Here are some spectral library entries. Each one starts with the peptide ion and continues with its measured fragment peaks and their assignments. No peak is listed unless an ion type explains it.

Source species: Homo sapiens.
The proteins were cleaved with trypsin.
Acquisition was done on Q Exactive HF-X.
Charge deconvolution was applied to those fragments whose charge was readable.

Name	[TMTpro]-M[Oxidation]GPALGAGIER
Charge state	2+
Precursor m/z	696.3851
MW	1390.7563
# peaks
m/z: 112.087 relInt: 12 id: R-NH3 immonium
m/z: 175.119 relInt: 100 id: y1+
m/z: 287.135 relInt: 14 id: y2-NH3+
m/z: 305.214 relInt: 22 id: cleaved tag
m/z: 445.273 relInt: 12 id: b2-CH4SO+
m/z: 452.250 relInt: 12 id: b1+
m/z: 602.326 relInt: 20 id: y6+
m/z: 613.364 relInt: 19 id: b4-CH4SO+
m/z: 677.363 relInt: 11 id: b4+
m/z: 715.410 relInt: 13 id: y7+
m/z: 726.448 relInt: 15 id: b5-CH4SO+
m/z: 883.500 relInt: 34 id: y9+
m/z: 911.528 relInt: 23 id: b8-CH4SO+
m/z: 940.522 relInt: 82 id: y10+
m/z: 975.526 relInt: 12 id: b8+
m/z: 1199.639 relInt: 50 id: b10-H2O+
m/z: 1391.767 relInt: 71 id: precursor+
Confidence in the match: 99%

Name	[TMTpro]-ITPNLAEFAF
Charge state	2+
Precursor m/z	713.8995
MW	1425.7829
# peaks
m/z: 120.081 relInt: 40 id: F immonium
m/z: 166.086 relInt: 7 id: y1+
m/z: 173.092 relInt: 1 id: internal AE-CO
m/z: 185.129 relInt: 3 id: internal LA
m/z: 201.087 relInt: 9 id: internal AE
m/z: 212.103 relInt: 14 id: internal PN
m/z: 219.113 relInt: 6 id: y2-H2O+
m/z: 237.123 relInt: 5 id: y2+
m/z: 249.123 relInt: 4 id: internal EF-CO
m/z: 259.108 relInt: 1 id: internal EF-H2O
m/z: 277.118 relInt: 2 id: internal EF
m/z: 305.214 relInt: 2 id: cleaved tag
m/z: 314.171 relInt: 1 id: internal LAE
m/z: 325.187 relInt: 3 id: internal PNL
m/z: 348.155 relInt: 1 id: internal AEF
m/z: 390.304 relInt: 3 id: a1+
m/z: 418.299 relInt: 16 id: b1+
m/z: 501.336 relInt: 6 id: b2-H2O+
m/z: 519.347 relInt: 40 id: b2+
m/z: 598.388 relInt: 4 id: b3-H2O+
m/z: 616.399 relInt: 4 id: b3+
m/z: 702.447 relInt: 4 id: a4+
m/z: 730.442 relInt: 100 id: b4+
m/z: 815.532 relInt: 6 id: a5+
m/z: 826.499 relInt: 9 id: b5-NH3+
m/z: 843.526 relInt: 34 id: b5+
m/z: 897.536 relInt: 3 id: b6-NH3+
m/z: 914.563 relInt: 10 id: b6+
m/z: 1015.611 relInt: 2 id: a7+
m/z: 1026.579 relInt: 2 id: b7-NH3+
m/z: 1043.606 relInt: 10 id: b7+
Confidence in the match: 99%

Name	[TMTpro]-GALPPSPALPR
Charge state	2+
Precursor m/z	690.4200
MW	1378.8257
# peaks
m/z: 175.119 relInt: 17 id: y1+
m/z: 255.145 relInt: 37 id: y2-NH3+
m/z: 264.134 relInt: 9 id: internal PPS-H2O
m/z: 272.172 relInt: 27 id: y2+
m/z: 282.145 relInt: 21 id: internal PPS
m/z: 305.214 relInt: 13 id: cleaved tag
m/z: 362.235 relInt: 19 id: b1+
m/z: 405.278 relInt: 16 id: a2+
m/z: 433.273 relInt: 56 id: b2+
m/z: 450.234 relInt: 23 id: internal PPSPA
m/z: 518.362 relInt: 16 id: a3+
m/z: 546.358 relInt: 83 id: b3+
m/z: 553.345 relInt: 20 id: y5+
m/z: 563.319 relInt: 39 id: internal PPSPAL
m/z: 737.430 relInt: 14 id: y7+
m/z: 817.458 relInt: 37 id: y8-NH3+
m/z: 827.495 relInt: 11 id: b6+
m/z: 834.484 relInt: 100 id: y8+
m/z: 947.569 relInt: 18 id: y9+
m/z: 1018.606 relInt: 10 id: y10+
m/z: 1379.833 relInt: 89 id: precursor+
Confidence in the match: 99%